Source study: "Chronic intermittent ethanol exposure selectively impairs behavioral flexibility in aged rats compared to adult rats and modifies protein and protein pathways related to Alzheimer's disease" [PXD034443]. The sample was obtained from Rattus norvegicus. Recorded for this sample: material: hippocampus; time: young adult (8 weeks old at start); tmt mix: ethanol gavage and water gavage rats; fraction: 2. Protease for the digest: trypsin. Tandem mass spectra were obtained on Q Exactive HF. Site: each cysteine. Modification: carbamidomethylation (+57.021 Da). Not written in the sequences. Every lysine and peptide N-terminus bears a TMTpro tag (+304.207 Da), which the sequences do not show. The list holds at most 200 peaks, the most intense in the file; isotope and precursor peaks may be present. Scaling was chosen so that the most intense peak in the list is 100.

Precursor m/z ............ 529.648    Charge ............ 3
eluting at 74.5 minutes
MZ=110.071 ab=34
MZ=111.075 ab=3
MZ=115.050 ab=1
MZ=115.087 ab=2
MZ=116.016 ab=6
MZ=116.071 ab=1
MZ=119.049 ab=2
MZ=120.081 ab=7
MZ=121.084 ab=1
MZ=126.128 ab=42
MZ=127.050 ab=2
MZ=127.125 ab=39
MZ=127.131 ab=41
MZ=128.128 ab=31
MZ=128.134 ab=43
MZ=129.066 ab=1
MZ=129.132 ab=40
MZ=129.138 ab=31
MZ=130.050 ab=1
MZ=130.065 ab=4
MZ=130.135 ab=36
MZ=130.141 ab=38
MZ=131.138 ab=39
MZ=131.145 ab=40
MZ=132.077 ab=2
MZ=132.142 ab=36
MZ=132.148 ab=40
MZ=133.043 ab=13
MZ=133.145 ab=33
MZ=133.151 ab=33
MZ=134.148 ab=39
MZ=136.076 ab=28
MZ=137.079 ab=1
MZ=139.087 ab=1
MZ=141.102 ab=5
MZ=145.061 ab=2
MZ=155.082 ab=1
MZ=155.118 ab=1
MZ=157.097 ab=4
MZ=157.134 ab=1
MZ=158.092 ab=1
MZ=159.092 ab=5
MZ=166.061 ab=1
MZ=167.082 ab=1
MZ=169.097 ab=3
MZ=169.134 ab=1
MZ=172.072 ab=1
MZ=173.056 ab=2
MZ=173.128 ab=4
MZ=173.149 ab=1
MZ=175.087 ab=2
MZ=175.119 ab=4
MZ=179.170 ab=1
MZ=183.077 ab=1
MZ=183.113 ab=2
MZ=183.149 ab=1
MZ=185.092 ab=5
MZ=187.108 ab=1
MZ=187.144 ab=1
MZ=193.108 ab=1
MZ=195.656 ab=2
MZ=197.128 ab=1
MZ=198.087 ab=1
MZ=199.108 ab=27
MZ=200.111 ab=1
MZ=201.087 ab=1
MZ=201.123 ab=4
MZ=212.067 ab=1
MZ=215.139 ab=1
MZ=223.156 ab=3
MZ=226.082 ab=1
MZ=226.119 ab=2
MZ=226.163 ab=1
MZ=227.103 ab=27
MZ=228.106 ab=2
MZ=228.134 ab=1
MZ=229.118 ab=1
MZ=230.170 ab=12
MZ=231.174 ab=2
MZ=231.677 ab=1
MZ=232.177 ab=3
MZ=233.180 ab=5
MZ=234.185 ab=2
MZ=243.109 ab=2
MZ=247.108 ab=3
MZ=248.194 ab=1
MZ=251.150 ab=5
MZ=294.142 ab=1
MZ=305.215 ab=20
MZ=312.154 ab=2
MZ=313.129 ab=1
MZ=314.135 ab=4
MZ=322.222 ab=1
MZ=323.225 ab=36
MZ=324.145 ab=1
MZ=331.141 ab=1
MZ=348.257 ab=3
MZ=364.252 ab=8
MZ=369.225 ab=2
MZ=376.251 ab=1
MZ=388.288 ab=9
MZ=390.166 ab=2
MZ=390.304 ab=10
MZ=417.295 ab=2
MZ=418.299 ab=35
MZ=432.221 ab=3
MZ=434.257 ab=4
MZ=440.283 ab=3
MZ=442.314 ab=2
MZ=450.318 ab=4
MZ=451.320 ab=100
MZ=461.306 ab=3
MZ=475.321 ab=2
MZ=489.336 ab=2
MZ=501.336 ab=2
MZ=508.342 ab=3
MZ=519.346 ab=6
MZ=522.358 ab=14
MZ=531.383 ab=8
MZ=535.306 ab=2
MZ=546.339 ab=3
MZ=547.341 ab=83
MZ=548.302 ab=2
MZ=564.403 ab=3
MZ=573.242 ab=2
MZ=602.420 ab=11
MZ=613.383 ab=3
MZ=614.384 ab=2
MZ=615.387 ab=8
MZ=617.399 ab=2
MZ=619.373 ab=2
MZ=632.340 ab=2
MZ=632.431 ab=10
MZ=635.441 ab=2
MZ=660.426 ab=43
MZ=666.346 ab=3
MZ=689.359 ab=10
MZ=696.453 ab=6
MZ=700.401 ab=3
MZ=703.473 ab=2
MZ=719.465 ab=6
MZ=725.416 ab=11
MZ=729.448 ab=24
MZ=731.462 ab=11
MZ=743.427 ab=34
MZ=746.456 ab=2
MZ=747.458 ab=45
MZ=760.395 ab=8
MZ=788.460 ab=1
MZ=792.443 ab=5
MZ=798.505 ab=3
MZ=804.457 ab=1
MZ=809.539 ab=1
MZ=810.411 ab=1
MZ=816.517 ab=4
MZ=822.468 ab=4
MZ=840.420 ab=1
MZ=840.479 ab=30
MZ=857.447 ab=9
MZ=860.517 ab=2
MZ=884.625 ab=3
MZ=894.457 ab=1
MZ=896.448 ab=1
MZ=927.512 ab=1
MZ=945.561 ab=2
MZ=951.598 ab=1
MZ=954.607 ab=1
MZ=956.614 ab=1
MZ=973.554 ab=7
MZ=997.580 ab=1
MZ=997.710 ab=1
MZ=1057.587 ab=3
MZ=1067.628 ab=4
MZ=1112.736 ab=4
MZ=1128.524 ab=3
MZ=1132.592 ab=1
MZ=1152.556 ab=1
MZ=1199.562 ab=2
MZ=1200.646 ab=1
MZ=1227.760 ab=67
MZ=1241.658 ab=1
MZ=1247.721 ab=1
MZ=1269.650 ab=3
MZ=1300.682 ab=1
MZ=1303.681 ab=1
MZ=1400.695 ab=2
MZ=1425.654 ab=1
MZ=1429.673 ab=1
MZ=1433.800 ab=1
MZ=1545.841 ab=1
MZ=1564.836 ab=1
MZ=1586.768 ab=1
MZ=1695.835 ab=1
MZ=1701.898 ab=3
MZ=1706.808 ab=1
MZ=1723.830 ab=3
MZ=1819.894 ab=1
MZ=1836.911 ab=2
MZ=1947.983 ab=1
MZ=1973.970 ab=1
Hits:
1) IEISPEYK (confidence 99%)
Bond coverage: 7 of 7 | Protein's organism: Rattus norvegicus | Observed mass: 1585.922 Da | Order taken from the database: none
Fragment annotation:
- tag reporter, 126.128
- tag reporter, 127.125
- tag reporter, 127.131
- tag reporter, 128.128
- tag reporter, 128.134
- tag reporter, 129.132
- tag reporter, 129.138
- tag reporter, 130.135
- tag reporter, 130.141
- tag reporter, 131.138
- tag reporter, 131.145
- tag reporter, 132.142
- tag reporter, 132.148
- tag reporter, 133.145
- tag reporter, 133.151
- tag reporter, 134.148
- imm. Y, 136.076
- imm. Y 13C, 137.079
- internal SP-CO, 157.097
- internal SP-H2O, 167.082
- internal IS-CO, 173.128
- internal IS-H2O, 183.113
- internal SP, 185.092
- internal PE-CO, 199.108
- internal PE-CO 13C, 200.111
- internal IS, 201.123
- y(1)++, 226.163
- internal PE, 227.103
- internal PE 13C, 228.106
- whole tag, 305.215
- internal SPE, 314.135
- internal PEY, 390.166
- a(1), 390.304
- b(1), 418.299
- y(1), 451.320
- a(2), 519.346
- b(2), 547.341
- a(3), 632.431
- b(3), 660.426
- a(4), 719.465
- y(3)-H2O, 725.416
- b(4)-H2O, 729.448
- y(3), 743.427
- b(4), 747.458
- y(4)-H2O, 822.468
- y(4), 840.479
- y(5), 927.512
- a(6), 945.561
- b(6), 973.554